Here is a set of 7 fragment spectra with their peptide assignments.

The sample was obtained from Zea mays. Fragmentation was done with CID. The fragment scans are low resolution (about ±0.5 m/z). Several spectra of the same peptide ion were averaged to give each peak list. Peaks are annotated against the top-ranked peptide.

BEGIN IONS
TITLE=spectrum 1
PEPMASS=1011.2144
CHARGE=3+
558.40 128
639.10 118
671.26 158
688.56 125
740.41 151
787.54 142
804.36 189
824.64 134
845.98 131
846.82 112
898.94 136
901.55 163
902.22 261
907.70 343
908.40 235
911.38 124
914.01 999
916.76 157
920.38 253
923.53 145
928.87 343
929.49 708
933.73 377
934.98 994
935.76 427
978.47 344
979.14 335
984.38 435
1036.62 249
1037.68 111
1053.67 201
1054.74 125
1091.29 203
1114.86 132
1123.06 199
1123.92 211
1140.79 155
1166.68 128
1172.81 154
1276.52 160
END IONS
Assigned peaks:
- 688.56: y4+
- 787.54: y5+
- 804.36: b6+
- 916.76: y6+
- 933.73: b17++
- 934.98: b23+++
- 1036.62: y7-NH3+
- 1037.68: y7-NH3+ iso1
- 1053.67: y7+
- 1054.74: y7+ iso1
- 1123.06: b20++
- 1166.68: y8+
- 1172.81: b21++
- 1276.52: b11+
What it could be:
1. (tmt)-ISM(ox)AGVTTGNVGYLANAIHEVTK(tmt)PN [90%]
Modified residues: a TMT 6/10/11-plex tag on the N-terminus, oxidation on M3 and a TMT 6/10/11-plex tag on K23; Elemental formula: C127[13C]8H221N33[15N]2O41S; Share of listed intensity explained: 32%

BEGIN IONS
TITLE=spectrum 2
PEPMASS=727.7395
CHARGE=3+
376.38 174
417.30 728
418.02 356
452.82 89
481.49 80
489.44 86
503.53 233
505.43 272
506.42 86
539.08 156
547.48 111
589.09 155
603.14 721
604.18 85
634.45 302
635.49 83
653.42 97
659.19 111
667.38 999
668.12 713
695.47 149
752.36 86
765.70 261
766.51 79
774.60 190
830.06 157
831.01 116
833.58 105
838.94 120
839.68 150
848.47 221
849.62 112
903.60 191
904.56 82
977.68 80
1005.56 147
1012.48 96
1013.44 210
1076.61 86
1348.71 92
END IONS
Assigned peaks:
- 376.38: y1+
- 417.30: b3++
- 452.82: b4++
- 489.44: y6++
- 503.53: b5++
- 505.43: y2+
- 506.42: y2+ iso1
- 539.08: b6++
- 589.09: y8++
- 603.14: b7++
- 634.45: y3+
- 635.49: y3+ iso1
- 667.38: b8++
- 765.70: b10-H2O++
- 774.60: b10++
- 830.06: b11-H2O++
- 833.58: b3+
- 838.94: b11++
- 848.47: y5+
- 849.62: y5+ iso1
- 903.60: b12++
- 977.68: y6+ or a5+
- 1005.56: b5+
- 1076.61: b6+
- 1348.71: y10+
What it could be:
1. (tmt)-K(tmt)MDATAQELTEEK(tmt) [99%]
Modified residues: a TMT 6/10/11-plex tag on the N-terminus, a TMT 6/10/11-plex tag on K1 and a TMT 6/10/11-plex tag on K13; Elemental formula: C85[13C]12H164N19[15N]3O31S; Share of listed intensity explained: 70%

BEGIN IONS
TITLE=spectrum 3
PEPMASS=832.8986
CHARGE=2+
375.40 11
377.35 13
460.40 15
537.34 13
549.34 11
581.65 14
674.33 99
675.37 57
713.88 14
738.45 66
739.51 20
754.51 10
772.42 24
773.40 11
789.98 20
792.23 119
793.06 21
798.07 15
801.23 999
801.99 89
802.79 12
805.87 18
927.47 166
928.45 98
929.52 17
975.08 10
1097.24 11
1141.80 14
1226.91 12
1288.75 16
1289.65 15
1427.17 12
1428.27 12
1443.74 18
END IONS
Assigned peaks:
- 738.45: b4+
- 739.51: b4+ iso1
- 772.42: y7-H2O+
- 927.47: y8+
- 928.45: y8+ iso1
What it could be:
1. (tmt)-M(ox)FVDHSQAEAER [90%]
Modified residues: a TMT 6/10/11-plex tag on the N-terminus and oxidation on M1; Elemental formula: C67[13C]4H110N19[15N]O24S; Share of listed intensity explained: 18%

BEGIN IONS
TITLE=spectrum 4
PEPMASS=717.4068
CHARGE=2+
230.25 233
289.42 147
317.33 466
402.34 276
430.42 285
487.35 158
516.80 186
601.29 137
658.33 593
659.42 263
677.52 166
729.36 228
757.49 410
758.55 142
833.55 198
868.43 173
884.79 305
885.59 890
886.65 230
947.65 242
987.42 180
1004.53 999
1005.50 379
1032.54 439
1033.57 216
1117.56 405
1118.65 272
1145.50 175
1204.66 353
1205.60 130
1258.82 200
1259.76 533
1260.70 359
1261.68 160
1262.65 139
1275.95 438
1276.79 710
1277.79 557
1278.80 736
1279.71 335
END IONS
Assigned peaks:
- 289.42: y2+ or a1+
- 317.33: b1+
- 402.34: y3+ or a2+
- 430.42: b2+
- 487.35: b3+
- 601.29: b4+
- 658.33: b5+
- 659.42: b5+ iso1
- 677.52: y5+
- 757.49: b6+
- 758.55: b6+ iso1
- 833.55: y7+
- 868.43: b7-NH3+
- 885.59: b7+
- 886.65: b7+ iso1
- 947.65: y8+
- 987.42: y9-NH3+
- 1004.53: y9+
- 1005.50: y9+ iso1
- 1032.54: b8+
- 1033.57: b8+ iso1
- 1117.56: y10+
- 1118.65: y10+ iso1
- 1145.50: b9+
- 1259.76: b10+
- 1260.70: b10+ iso1
What it could be:
1. (tmt)-SIGNGVQFLNR [99%]
Modified residues: a TMT 6/10/11-plex tag on the N-terminus; Elemental formula: C60[13C]4H105N18[15N]O18; Share of listed intensity explained: 65%

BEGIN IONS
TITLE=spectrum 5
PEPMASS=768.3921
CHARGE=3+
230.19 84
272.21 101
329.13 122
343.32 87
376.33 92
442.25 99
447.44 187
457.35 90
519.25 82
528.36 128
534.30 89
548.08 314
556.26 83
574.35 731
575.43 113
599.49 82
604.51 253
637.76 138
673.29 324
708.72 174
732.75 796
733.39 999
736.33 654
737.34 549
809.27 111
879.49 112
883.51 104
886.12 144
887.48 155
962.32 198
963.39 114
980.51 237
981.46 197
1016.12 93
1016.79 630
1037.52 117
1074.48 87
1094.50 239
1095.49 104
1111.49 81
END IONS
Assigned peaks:
- 272.21: y2+
- 343.32: b1+ or y3+
- 457.35: y4+
- 528.36: y5+
- 599.49: y6+
- 673.29: b10++
- 708.72: b11++
- 809.27: b14++
- 879.49: b16-H2O++
- 883.51: a6+
- 887.48: y10+
- 1016.79: b19++
- 1111.49: b8+
What it could be:
1. (tmt)-ILPWGDEAYAAGGSSAANAPR [90%]
Modified residues: a TMT 6/10/11-plex tag on the N-terminus; Elemental formula: C99[13C]4H156N27[15N]O32; Share of listed intensity explained: 24%

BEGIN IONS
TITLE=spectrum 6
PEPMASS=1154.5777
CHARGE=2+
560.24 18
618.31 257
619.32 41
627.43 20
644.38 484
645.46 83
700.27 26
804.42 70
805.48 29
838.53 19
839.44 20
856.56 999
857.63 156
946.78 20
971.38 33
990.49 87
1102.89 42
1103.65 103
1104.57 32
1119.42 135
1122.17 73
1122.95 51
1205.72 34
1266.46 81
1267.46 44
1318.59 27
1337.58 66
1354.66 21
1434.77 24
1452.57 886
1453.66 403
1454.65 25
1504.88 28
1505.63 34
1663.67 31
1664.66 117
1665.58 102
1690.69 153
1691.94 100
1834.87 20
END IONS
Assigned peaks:
- 618.31: b3+
- 619.32: b3+ iso1
- 627.43: y6-NH3+
- 644.38: y6+
- 645.46: y6+ iso1
- 804.42: b5+
- 805.48: b5+ iso1
- 838.53: y8-H2O+
- 839.44: y8-NH3+
- 856.56: y8+
- 857.63: y8+ iso1
- 971.38: y9+
- 990.49: b6+
- 1103.65: b7+
- 1104.57: b7+ iso1
- 1205.72: y11+
- 1266.46: b8+
- 1267.46: b8+ iso1
- 1318.59: y12+
- 1337.58: b9+
- 1434.77: b10-H2O+
- 1452.57: b10+
- 1453.66: b10+ iso1
- 1504.88: y13+
- 1664.66: b12+
- 1665.58: b12+ iso1
- 1690.69: y15+
- 1834.87: b14+
What it could be:
1. (tmt)-IC(cam)DGEWLYADPDGILVSR [99%]
Modified residues: a TMT 6/10/11-plex tag on the N-terminus and carbamidomethylation on C2; Elemental formula: C100[13C]4H159N24[15N]O32S; Share of listed intensity explained: 88%

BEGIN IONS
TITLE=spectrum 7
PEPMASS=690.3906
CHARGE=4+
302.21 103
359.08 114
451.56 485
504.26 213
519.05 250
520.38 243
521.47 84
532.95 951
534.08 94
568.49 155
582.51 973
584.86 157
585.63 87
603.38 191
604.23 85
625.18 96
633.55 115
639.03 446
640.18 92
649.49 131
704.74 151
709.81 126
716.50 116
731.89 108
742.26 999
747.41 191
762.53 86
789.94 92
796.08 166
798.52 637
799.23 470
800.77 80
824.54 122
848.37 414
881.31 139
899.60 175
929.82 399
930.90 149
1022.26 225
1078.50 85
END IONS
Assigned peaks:
- 302.21: b3++
- 359.08: b4++ or y1-NH3+
- 451.56: b6++
- 504.26: b2+
- 520.38: y3+
- 521.47: y3+ iso1
- 532.95: b7++ or y13+++
- 582.51: b8++
- 584.86: y9++
- 603.38: b3+
- 604.23: b3+ iso1
- 633.55: y4+
- 639.03: b9++
- 649.49: y10++
- 716.50: b4+
- 731.89: b11++
- 742.26: y12++
- 747.41: b18+++
- 762.53: y5+
- 796.08: b12++
- 798.52: y13++
- 824.54: b13++
- 848.37: y14++
- 881.31: b14++
- 899.60: y6+
- 929.82: y15++
- 1022.26: y17++
- 1078.50: y18++
What it could be:
1. (tmt)-HHVIGQYVIGQEGLVHELGSK(tmt) [99%]
Modified residues: a TMT 6/10/11-plex tag on the N-terminus and a TMT 6/10/11-plex tag on K21; Elemental formula: C119[13C]8H202N32[15N]2O34; Share of listed intensity explained: 82%